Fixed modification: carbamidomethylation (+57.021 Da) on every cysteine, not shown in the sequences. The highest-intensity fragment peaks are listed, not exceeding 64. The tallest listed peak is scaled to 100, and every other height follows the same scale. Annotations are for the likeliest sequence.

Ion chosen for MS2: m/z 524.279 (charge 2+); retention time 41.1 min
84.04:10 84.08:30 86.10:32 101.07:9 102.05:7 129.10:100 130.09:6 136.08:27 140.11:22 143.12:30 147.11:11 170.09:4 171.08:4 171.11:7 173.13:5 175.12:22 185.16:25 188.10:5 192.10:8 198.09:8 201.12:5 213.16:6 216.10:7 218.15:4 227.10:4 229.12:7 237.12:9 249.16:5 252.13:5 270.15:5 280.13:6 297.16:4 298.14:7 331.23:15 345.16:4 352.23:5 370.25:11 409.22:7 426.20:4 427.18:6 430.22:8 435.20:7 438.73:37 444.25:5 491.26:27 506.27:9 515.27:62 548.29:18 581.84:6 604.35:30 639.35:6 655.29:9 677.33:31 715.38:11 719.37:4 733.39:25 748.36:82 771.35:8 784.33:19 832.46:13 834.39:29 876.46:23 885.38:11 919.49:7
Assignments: 147.11 = y1+ +K, 331.23 = y2+ +K(prop), 491.26 = y3+ +C, 604.35 = y4+ +L, 733.39 = y5+ +E, 832.46 = y6+ +V, 919.49 = y7+ +S, 216.10 = b2+ +QS, 129.10 = y1-H2O+, 130.09 = y1-NH3+, 715.38 = y5-H2O+, 198.09 = b2-H2O+, 297.16 = b3-H2O+, 298.14 = b3-NH3+, 426.20 = b4-H2O+, 427.18 = b4-NH3+, 101.07 = a1+, 188.10 = a2+, 515.27 = parent-H2O++, 84.04 = immonium E-H2O, 84.08 = immonium K-NH3, 86.10 = immonium L/I, 102.05 = immonium E
Candidate peptides:
1. QSVELCK(prop)K (confidence 0.90)
Modified residues: propionylation on K7
Monoisotopic mass: 1046.5430 Da
Explained intensity: 45%
Neutral mass: 1046.543 Da
Order not fixed by the main ion series: none

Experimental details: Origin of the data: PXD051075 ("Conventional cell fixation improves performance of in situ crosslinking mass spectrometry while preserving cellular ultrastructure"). Species listed for the study: Escherichia coli and Homo sapiens. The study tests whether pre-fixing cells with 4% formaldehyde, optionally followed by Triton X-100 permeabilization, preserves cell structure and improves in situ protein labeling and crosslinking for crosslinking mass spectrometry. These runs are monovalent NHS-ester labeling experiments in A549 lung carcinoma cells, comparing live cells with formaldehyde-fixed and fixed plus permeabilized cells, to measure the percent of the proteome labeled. Sample details: strain: A549; material: cells; treatment: 4% formaldehyde fixation; dose: 1 mM labeling reagent; time: 30 min labeling; medium: Ham's F-12K with 10% FBS. Cleaved with trypsin. Tandem mass spectra were obtained on Orbitrap Eclipse by means of HCD fragmentation.